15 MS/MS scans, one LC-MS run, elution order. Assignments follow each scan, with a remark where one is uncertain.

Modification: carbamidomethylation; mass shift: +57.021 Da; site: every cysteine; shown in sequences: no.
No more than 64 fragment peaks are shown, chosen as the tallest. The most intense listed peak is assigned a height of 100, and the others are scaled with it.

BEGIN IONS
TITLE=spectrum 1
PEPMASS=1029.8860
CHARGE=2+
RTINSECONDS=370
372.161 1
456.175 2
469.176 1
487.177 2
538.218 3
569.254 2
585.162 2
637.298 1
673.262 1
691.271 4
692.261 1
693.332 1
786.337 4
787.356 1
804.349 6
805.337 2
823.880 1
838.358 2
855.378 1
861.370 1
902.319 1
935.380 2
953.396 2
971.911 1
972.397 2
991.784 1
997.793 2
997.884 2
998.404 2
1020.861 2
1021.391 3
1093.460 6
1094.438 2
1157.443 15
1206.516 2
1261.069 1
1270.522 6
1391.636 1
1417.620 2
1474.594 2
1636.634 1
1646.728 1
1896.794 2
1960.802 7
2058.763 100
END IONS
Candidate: GSGS[Phospho]TDGFIGM[Oxidation]DSNVDM[Oxidation]EK [45%]; else GS[Phospho]GSTDGFIGM[Oxidation]DSNVDM[Oxidation]EK [35%]; else GSGST[Phospho]DGFIGM[Oxidation]DSNVDM[Oxidation]EK [20%]
Same sequence; the site is what is uncertain.
Peak identities under the best match: 2058.763: p; 1157.443: y10; 804.349: b9-H3PO4; 1270.522: y11; 691.271: b8-H3PO4; 538.218: y4; 1021.391: p-NH3++; 585.162: b6; 953.396: y8; 838.358: y7; 935.380: y8-H2O; 487.177: b6-H3PO4; 997.884: p-CH4SO++; 1474.594: y13; 1417.620: y12; 902.319: b9; 637.298: y5; 861.370: b10-H3PO4

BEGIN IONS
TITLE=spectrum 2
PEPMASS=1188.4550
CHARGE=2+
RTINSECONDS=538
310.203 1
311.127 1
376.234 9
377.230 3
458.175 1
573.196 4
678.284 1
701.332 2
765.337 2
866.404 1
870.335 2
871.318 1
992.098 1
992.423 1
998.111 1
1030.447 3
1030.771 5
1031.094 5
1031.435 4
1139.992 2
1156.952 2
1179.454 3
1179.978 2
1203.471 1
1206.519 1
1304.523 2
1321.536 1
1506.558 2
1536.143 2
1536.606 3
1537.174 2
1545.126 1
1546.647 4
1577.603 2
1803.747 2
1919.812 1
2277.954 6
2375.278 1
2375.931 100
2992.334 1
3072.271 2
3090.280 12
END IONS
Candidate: FYM[Oxidation]DPEASDTGS[Phospho]LTSGM[Oxidation]GGANR [45%]; else FYM[Oxidation]DPEASDTGSLT[Phospho]SGM[Oxidation]GGANR [35%]
Same sequence; the site is what is uncertain.
Peak identities under the best match: 573.196: b4; 1179.454: p-H2O++; 1304.523: y13; 870.335: b7; 765.337: y8; 1803.747: y18; 1577.603: y16; 701.332: y8-CH4SO; 458.175: b3; 1203.471: y12

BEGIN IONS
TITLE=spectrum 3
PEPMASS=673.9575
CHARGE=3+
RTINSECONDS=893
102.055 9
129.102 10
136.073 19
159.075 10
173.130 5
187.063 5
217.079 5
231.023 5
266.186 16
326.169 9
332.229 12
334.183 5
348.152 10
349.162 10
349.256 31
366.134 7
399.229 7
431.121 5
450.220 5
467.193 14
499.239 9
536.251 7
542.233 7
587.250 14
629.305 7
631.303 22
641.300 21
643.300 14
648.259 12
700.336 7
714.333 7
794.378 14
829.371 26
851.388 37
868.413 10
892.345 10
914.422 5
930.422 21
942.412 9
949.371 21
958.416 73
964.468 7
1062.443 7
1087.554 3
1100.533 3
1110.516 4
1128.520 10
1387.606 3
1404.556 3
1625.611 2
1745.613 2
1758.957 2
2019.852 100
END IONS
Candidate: DAEDRLEELGYDS[Phospho]DGKK [99%]
Intensity explained: 65%
Bond coverage: 7 of 16
Peak identities: 2019.852: p; 958.416: b8; 851.388: y8-H3PO4; 829.371: b7; 631.303: y6-H3PO4; 641.300: p-H3PO4+++; 930.422: a8; 949.371: y8; 587.250: b5; 794.378: y7-H3PO4; 332.229: y3; 129.102: y1-H2O; 159.075: a2; 1128.520: b10; 868.413: y15-H3PO4++; 892.345: y7; 102.055: imm. E; 700.336: b6; 536.251: b9++; 964.468: y9-H3PO4; 1062.443: y9; 1110.516: b10-H2O; 1100.533: a10

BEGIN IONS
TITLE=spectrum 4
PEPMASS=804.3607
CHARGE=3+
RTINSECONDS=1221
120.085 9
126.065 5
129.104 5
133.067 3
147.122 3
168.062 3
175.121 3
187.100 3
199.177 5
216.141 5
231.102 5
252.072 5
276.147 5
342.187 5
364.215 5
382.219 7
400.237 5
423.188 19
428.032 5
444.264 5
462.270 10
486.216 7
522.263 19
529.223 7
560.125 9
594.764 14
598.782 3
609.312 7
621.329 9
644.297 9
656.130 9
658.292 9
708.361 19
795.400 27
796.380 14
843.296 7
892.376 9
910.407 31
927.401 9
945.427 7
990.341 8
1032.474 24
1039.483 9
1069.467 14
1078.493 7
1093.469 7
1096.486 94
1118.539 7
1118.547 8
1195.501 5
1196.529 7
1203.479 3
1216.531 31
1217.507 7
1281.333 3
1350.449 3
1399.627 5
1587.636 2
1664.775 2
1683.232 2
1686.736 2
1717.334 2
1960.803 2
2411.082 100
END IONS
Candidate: LLSKGS[Phospho]GSSDGFVGEDSSVVM[Oxidation]EK [25%]; else LLSKGSGS[Phospho]SDGFVGEDSSVVM[Oxidation]EK [25%]; else LLS[Phospho]KGSGSSDGFVGEDSSVVM[Oxidation]EK [20%]; else LLSKGSGSS[Phospho]DGFVGEDSSVVM[Oxidation]EK [20%]
Same sequence; the site is what is uncertain.
Peak identities under the best match: 2411.082: p; 1096.486: y10; 910.407: y8; 1216.531: b12; 795.400: y7; 708.361: y6; 423.188: y3; 522.263: y4; 1069.467: b11; 658.292: b13++; 621.329: y5; 1118.547: b12-H3PO4; 609.312: b13-H3PO4++; 945.427: b19++; 1078.493: y10-H2O; 129.104: y1-H2O; 199.177: a2; 1399.627: y13

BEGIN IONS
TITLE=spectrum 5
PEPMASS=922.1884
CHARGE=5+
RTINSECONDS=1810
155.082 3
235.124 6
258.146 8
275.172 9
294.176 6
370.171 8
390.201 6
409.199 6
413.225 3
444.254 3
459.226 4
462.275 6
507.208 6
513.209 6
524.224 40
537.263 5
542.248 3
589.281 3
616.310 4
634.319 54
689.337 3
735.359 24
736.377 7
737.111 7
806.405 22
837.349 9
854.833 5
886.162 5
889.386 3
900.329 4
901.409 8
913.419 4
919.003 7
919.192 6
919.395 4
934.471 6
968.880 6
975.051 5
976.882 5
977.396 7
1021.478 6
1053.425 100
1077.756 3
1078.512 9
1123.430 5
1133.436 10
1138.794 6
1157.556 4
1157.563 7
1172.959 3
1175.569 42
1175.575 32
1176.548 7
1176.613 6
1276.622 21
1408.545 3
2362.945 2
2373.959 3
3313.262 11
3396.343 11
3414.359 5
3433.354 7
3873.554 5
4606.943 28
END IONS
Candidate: RHDDPTDTDPHYDEEEYEESPHASS[Phospho]PLTTPGSQATPFDQK [40%]; else RHDDPTDTDPHYDEEEYEES[Phospho]PHASSPLTTPGSQATPFDQK [35%]; else RHDDPTDTDPHYDEEEYEESPHAS[Phospho]SPLTTPGSQATPFDQK [10%]
Same sequence; the site is what is uncertain.
Peak identities under the best match: 1053.425: b9; 634.319: y5; 1175.569: y11; 524.224: b4; 735.359: y6; 806.405: y7; 1276.622: y12; 3313.262: b28-H2O; 1133.436: b10-NH3; 1078.512: y10; 275.172: y2; 837.349: b7; 258.146: y2-NH3; 370.171: internal PGSQ; 390.201: y3; 934.471: y8; 409.199: b3; 513.209: internal DPHY; 3414.359: b29-H2O; 537.263: y4; 976.882: b16++; 616.310: y5-H2O; 459.226: y8-NH3++; 1157.556: y11-H2O; 155.082: internal PG; 689.337: y13++

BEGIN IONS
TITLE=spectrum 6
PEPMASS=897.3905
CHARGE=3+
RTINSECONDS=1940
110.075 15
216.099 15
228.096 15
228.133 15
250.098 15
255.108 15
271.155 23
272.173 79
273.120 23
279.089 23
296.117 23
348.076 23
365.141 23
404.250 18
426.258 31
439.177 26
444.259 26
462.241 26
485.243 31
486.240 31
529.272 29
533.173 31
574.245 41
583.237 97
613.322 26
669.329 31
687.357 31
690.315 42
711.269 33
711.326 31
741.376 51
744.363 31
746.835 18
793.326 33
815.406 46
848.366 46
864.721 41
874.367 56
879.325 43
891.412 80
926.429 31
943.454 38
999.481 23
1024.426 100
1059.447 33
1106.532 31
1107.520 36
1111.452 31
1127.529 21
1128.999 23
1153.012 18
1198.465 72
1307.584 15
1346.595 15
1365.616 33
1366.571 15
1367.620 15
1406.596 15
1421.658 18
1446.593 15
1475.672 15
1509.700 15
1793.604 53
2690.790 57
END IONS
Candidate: ASGGPGFLQQYGSGGGASSGQQQSGS[Phospho]PR [95%]; else ASGGPGFLQQYGSGGGASSGQQQS[Phospho]GSPR [5%]
Same sequence; the site is what is uncertain.
Intensity explained: 41%
Bond coverage: 14 of 27
Peak identities under the best match: 1024.426: y9; 272.173: y2; 1198.465: y11; 874.367: y18++; 741.376: y7-H3PO4; 815.406: b9; 864.721: p-H3PO4+++; 943.454: b10; 711.269: y6; 485.243: y5-H3PO4; 669.329: b8-H2O; 687.357: b8; 926.429: b10-NH3; 1106.532: b11; 1111.452: y10; 439.177: y3; 273.120: b4; 1421.658: b16; 216.099: b3; 255.108: b4-H2O; 1307.584: b14; 1346.595: b15-H2O; 1475.672: b17-NH3

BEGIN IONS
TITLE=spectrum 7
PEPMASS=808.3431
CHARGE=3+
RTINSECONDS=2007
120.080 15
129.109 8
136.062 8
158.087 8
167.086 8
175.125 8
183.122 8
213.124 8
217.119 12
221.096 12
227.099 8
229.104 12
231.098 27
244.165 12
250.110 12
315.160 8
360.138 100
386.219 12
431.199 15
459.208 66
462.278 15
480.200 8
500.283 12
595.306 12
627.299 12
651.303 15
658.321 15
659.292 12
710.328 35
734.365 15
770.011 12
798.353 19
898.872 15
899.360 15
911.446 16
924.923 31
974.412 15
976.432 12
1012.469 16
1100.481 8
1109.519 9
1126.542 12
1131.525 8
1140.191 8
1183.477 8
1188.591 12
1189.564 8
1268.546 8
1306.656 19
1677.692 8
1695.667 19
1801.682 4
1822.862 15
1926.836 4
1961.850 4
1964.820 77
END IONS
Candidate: TEEVPATGTS[Phospho]PM[Oxidation]NTIM[Oxidation]ENFNK [85%]; else TEEVPATGT[Phospho]SPM[Oxidation]NTIM[Oxidation]ENFNK [10%]; else TEEVPAT[Phospho]GTSPM[Oxidation]NTIM[Oxidation]ENFNK [5%]
Same sequence; the site is what is uncertain.
Intensity explained: 52%
Bond coverage: 10 of 20
Peak identities under the best match: 360.138: b3; 1964.820: y17; 459.208: b4; 710.328: b7-H2O; 231.098: b2; 798.353: y6; 1695.667: y14; 1012.469: y8; 911.446: y7; 120.080: imm. F; 651.303: y5; 898.872: y15++; 974.412: y17-NH3++; 627.299: b6; 1126.542: y9; 1677.692: y14-H2O

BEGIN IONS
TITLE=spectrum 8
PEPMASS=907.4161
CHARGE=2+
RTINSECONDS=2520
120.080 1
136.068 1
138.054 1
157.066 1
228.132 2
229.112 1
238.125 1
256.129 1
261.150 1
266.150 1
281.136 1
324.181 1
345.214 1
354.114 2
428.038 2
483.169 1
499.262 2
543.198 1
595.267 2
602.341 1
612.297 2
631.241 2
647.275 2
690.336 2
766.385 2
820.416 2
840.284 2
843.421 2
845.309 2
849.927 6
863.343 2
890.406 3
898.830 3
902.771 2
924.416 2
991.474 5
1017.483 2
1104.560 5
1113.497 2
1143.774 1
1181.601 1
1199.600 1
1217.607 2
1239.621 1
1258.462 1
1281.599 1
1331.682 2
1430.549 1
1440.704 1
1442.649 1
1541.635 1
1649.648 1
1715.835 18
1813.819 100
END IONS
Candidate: S[Phospho]SVENLLTAEEREEK [70%]; else SS[Phospho]VENLLTAEEREEK [20%]
Same sequence; the site is what is uncertain.
Peak identities under the best match: 1813.819: p; 1104.560: y9; 991.474: y8; 890.406: y7; 690.336: y5; 1331.682: y11; 612.297: b6-H3PO4; 924.416: b8; 256.129: b3-H3PO4; 1440.704: b13-H3PO4

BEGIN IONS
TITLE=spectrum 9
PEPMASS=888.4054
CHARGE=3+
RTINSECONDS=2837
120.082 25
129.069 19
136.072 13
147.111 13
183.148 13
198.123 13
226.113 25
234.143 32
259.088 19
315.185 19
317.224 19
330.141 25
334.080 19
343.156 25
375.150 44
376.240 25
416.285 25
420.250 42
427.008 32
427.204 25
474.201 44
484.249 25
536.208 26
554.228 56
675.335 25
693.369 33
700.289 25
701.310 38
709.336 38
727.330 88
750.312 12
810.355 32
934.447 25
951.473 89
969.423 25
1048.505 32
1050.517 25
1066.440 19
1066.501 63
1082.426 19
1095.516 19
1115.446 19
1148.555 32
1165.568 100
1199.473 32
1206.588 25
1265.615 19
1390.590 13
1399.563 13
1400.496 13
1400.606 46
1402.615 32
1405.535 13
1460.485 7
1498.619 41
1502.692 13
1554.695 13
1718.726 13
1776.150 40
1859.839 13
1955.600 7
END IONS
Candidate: S[Phospho]VSSISSNNGSVEAVVDGNSSSVSVSK [35%]; else SVS[Phospho]SISSNNGSVEAVVDGNSSSVSVSK [35%]; else SVSS[Phospho]ISSNNGSVEAVVDGNSSSVSVSK [15%]
Same sequence; the site is what is uncertain.
Peak identities under the best match: 1165.568: y12; 951.473: y10; 1066.501: y11; 554.228: b5; 420.250: y4; 1498.619: b15; 693.369: y7; 234.143: y2; 1048.505: y11-H2O; 1148.555: y12-NH3; 1199.473: b12; 536.208: b5-H2O; 343.156: b4-H3PO4; 934.447: y10-NH3; 1082.426: b11-H2O; 147.111: y1; 1399.563: b14

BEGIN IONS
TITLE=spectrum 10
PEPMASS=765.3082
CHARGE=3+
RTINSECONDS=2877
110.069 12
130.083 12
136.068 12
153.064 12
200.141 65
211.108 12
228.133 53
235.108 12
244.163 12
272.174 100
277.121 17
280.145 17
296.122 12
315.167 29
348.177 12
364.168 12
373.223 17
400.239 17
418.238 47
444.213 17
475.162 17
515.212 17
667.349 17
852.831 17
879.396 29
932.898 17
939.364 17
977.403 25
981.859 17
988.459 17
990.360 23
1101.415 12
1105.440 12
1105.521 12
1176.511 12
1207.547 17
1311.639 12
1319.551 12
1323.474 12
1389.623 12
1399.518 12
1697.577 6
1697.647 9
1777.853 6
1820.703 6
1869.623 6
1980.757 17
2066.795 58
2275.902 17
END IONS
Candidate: NLSEFSM[Oxidation]FTEDGGEGHS[Phospho]TPR [55%]; else NLSEFSM[Oxidation]FTEDGGEGHST[Phospho]PR [20%]; else NLSEFS[Phospho]M[Oxidation]FTEDGGEGHSTPR [10%]
Same sequence; the site is what is uncertain.
Peak identities under the best match: 272.174: y2; 200.141: a2; 2066.795: y18; 228.133: b2; 315.167: b3; 879.396: y9-H3PO4; 977.403: y9; 990.360: y17++; 981.859: y17-NH3++; 277.121: internal EF; 373.223: y3; 444.213: b4; 110.069: imm. H; 211.108: b2-NH3; 235.108: internal FS

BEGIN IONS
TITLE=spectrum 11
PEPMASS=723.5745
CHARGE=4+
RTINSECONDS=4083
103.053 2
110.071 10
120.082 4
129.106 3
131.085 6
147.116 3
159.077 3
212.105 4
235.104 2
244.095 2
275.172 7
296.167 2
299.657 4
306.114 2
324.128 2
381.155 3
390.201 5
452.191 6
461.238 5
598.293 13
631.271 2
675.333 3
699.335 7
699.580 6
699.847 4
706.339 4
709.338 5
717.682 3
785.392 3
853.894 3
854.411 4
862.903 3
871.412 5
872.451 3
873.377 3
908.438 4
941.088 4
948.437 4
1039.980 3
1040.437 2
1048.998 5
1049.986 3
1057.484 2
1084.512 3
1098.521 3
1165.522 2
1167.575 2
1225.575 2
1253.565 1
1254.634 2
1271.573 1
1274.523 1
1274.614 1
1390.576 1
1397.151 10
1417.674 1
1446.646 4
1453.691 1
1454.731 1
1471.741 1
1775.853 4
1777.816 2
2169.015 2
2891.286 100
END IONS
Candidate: ASGEDRPSNFFNRLDS[Phospho]FSSVHADGAK [60%]; else ASGEDRPSNFFNRLDSFS[Phospho]SVHADGAK [15%]; else ASGEDRPSNFFNRLDSFSS[Phospho]VHADGAK [10%]; else ASGEDRPS[Phospho]NFFNRLDSFSSVHADGAK [5%]
Same sequence; the site is what is uncertain.
Peak identities under the best match: 2891.286: p; 598.293: y6; 110.071: imm. H; 275.172: y3; 390.201: y4; 461.238: y5; 871.412: y9; 299.657: y6++; 854.411: y9-NH3; 120.082: imm. F; 159.077: b2; 853.894: b15++; 1098.521: b20-H3PO4++; 381.155: internal HADG; 244.095: internal ADG; 1167.575: y21-H3PO4++; 1471.741: y14-H3PO4

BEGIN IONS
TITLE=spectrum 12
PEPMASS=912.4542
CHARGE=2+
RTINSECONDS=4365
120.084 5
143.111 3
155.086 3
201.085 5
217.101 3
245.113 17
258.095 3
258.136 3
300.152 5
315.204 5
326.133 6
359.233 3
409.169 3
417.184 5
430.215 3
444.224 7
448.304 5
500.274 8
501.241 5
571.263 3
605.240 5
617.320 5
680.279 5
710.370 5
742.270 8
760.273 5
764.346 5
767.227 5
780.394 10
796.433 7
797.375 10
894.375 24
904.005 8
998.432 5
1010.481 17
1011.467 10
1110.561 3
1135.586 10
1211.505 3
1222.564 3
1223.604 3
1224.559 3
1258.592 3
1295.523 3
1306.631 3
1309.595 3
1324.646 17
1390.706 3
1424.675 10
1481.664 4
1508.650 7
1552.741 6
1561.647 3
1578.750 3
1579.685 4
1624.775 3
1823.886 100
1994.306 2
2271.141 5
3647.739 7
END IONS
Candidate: SIAEVTNVTEYEELAR [99%]
Intensity explained: 18%
Bond coverage: 8 of 15
Peak identities: 1324.646: y11; 1010.481: y8; 780.394: y6; 500.274: b5; 796.433: b8-H2O; 1552.741: y13; 617.320: y5; 359.233: y3; 1223.604: y10; 1306.631: y11-H2O; 1578.750: b14

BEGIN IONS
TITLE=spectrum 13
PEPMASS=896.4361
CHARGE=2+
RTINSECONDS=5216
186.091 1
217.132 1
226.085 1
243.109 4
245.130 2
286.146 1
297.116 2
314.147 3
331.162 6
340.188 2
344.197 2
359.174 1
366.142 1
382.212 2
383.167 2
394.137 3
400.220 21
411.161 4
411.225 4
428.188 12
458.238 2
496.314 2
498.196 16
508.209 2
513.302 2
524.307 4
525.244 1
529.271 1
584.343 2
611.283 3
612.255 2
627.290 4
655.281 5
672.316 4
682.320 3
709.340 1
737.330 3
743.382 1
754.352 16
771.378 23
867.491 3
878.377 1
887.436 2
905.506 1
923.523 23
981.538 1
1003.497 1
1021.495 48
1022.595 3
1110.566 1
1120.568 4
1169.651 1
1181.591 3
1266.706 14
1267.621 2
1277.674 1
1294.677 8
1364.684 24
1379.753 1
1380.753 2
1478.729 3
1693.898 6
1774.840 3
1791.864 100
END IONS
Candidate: ANQNPFVPLEALPSS[Phospho]K [60%]; else ANQNPFVPLEALPS[Phospho]SK [35%]
Same sequence; the site is what is uncertain.
Peak identities under the best match: 1791.864: p; 1021.495: y9; 1364.684: y12; 923.523: y9-H3PO4; 771.378: b7; 400.220: y4-H3PO4; 498.196: y4; 754.352: b7-NH3; 1266.706: y12-H3PO4; 428.188: b4; 1294.677: b12; 655.281: b6-NH3; 411.161: b4-NH3; 524.307: internal PLEAL; 1120.568: y10; 243.109: internal NQ; 411.225: internal PLEA; 672.316: b6; 682.320: y6; 314.147: b3; 1022.595: y10-H3PO4; 1478.729: y13; 611.283: y5; 1181.591: b11; 297.116: b3-NH3; 513.302: y5-H3PO4; 1380.753: y13-H3PO4; 887.436: p-H2O++; 458.238: internal NPFV; 508.209: b5-NH3; 340.188: internal PLE; 584.343: y6-H3PO4; 344.197: internal PFV; 1267.621: y11; 245.130: internal PF; 1169.651: y11-H3PO4; 1110.566: b10; 743.382: a7; 359.174: internal NPF; 186.091: b2; 525.244: b5; 286.146: a3; 217.132: internal PF-CO; 1277.674: b12-NH3; 1003.497: y9-H2O

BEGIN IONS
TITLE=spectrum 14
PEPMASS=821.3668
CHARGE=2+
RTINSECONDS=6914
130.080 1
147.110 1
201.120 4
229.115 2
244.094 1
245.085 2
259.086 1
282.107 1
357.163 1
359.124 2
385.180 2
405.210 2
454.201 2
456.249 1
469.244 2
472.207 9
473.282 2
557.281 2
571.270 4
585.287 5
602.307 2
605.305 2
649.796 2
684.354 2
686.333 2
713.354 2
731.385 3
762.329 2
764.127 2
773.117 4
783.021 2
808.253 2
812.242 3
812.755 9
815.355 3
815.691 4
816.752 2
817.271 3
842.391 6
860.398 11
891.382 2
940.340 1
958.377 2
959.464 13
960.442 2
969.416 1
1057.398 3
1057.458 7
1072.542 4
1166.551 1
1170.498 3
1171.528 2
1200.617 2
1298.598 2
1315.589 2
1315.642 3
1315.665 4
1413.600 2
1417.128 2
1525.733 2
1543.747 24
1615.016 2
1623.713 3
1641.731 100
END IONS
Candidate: DIDGAIVEEES[Phospho]EKK [99%]
Intensity explained: 58%
Bond coverage: 6 of 13
Peak identities: 1641.731: p; 959.464: y8-H3PO4; 860.398: y7-H3PO4; 472.207: b5; 1057.458: y8; 585.287: b6; 201.120: a2; 1072.542: y9-H3PO4; 1315.642: y12-H3PO4; 958.377: y7; 454.201: b5-H2O; 649.796: y11++; 1200.617: y11-H3PO4; 1413.600: y12; 684.354: b7; 602.307: y5-H3PO4; 229.115: b2; 1298.598: y11; 244.094: internal DGA; 147.110: y1

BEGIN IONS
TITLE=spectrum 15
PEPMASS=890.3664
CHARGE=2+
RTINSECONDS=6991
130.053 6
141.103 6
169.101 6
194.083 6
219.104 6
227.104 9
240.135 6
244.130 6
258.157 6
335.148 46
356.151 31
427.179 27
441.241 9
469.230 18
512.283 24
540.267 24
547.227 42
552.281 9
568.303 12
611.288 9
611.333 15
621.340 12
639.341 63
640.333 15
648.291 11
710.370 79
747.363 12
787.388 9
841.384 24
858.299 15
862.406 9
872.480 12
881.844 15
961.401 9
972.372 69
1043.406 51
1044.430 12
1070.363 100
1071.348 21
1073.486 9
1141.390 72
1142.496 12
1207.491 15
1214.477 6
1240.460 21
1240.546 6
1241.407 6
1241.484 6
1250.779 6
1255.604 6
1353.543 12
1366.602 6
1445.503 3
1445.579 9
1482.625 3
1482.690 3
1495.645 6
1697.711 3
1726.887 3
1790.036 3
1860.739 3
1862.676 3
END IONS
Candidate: APEELVAPDSGS[Phospho]PDCR [70%]; else APEELVAPDS[Phospho]GSPDCR [20%]
Same sequence; the site is what is uncertain.
Peak identities under the best match: 1070.363: y9; 710.370: b7; 1141.390: y10; 972.372: y9-H3PO4; 639.341: b6; 1043.406: y10-H3PO4; 335.148: y2; 547.227: y4; 427.179: b4; 540.267: b5; 841.384: p-H3PO4++; 1240.460: y11; 469.230: internal PEEL; 611.333: a6; 881.844: p-NH3++; 1142.496: y11-H3PO4; 1353.543: y12; 1445.579: b14; 227.104: internal PE; 141.103: a2

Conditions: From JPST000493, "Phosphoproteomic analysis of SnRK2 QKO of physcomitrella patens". Phosphopeptide analysis by LC-MS/MS on a TripleTOF 5600; identification with Mascot and label-free quantification with Skyline. Conditions of this sample: organism: Physcomitrella patens. Proteolysis: trypsin. What were the spectra measured on? TripleTOF 5600.